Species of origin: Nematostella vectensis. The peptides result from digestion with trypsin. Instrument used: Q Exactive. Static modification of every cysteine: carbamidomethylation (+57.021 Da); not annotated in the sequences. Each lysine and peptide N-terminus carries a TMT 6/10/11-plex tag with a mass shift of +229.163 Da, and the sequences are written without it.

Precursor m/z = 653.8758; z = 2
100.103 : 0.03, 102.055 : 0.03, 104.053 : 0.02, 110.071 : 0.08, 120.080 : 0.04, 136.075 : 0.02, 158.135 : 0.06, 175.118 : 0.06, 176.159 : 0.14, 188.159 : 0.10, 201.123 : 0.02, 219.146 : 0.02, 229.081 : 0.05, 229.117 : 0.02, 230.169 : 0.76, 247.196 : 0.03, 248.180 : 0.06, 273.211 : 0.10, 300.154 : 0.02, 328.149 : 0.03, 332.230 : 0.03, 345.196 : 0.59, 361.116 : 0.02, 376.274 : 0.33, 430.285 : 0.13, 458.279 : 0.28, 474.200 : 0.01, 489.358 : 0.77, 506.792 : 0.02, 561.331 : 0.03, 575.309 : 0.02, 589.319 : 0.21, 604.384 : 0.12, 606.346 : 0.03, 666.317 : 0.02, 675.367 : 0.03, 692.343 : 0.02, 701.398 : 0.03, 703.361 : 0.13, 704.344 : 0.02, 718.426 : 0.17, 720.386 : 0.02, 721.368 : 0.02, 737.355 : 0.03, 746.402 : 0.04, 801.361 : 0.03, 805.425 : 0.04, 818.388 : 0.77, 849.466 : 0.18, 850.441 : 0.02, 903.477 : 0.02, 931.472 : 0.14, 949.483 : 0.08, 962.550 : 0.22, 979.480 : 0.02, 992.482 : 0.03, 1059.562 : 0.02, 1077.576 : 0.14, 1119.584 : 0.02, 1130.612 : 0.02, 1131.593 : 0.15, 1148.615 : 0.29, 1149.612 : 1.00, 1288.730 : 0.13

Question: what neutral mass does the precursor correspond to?
Evaluating 2 × (m/z − 1.00728) gives 1305.737 Da.

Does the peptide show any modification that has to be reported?
No, none to report.

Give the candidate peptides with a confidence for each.
DLMNDLK - 99%

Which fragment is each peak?
y1 (376.27), y2 (489.36), y3 (604.38), y4 (718.43), y5 (849.47), y6 (962.55), b1 (345.20), b2 (458.28), b3 (589.32), b4 (703.36), b5 (818.39), b6 (931.47), y4-NH3 (701.40), b5-NH3 (801.36), a2 (430.29), a4 (675.37), a6 (903.48), int(DL-CO) (201.12), int(DL) (229.12), int(MND) (361.12), int(LMND) (474.20), immonium M (104.05), cleaved tag (230.17)

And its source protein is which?
Annexin (NEMVEDRAFT_v1g195888, A7T6G0), residues 37 to 43.

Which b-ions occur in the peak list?
b1, b2, b3, b4, b5 and b6.

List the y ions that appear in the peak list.
y1, y2, y3, y4, y5 and y6.

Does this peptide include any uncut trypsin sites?
None present.